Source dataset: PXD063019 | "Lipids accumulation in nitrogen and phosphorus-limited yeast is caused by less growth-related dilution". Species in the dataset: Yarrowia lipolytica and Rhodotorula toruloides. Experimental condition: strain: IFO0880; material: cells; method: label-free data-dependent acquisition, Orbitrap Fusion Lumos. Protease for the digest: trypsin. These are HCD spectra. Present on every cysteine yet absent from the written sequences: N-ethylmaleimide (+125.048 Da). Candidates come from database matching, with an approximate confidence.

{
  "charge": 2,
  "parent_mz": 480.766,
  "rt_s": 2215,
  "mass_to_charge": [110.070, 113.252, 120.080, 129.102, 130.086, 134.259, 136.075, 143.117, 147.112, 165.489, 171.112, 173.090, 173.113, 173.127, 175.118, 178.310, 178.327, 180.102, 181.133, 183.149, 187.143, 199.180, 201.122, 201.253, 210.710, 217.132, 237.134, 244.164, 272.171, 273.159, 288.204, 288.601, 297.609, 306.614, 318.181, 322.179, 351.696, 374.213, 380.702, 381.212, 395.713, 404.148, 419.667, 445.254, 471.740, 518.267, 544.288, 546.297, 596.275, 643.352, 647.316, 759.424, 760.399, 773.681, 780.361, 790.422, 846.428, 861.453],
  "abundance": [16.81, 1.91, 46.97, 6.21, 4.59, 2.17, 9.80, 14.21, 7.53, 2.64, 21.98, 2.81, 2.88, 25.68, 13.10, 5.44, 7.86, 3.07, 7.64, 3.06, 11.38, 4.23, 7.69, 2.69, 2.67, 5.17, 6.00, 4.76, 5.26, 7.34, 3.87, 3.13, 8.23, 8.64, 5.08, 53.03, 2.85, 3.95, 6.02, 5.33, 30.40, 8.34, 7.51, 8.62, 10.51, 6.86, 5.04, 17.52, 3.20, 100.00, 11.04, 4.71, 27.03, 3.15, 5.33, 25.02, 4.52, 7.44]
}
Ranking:
- VAFPTAAQR	99%
Calculated monoisotopic mass: 959.5189 Da | Share of listed intensity explained: 54% | Bonds covered: 7 of 8 | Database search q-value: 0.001 | Precursor neutral mass: 959.517 Da | Cleavage: one end was not made by the enzyme | Residues whose order the peaks leave open: A7-Q8
Matched peaks: 120.080 Imm-F, 143.117 a2, 171.112 b2, 173.090 internal-TA, 175.118 y1, 318.181 b3, 322.179 y6++, 374.213 y3, 395.713 y7++, 445.254 y4, 546.297 y5, 643.352 y6, 790.422 y7, 861.453 y8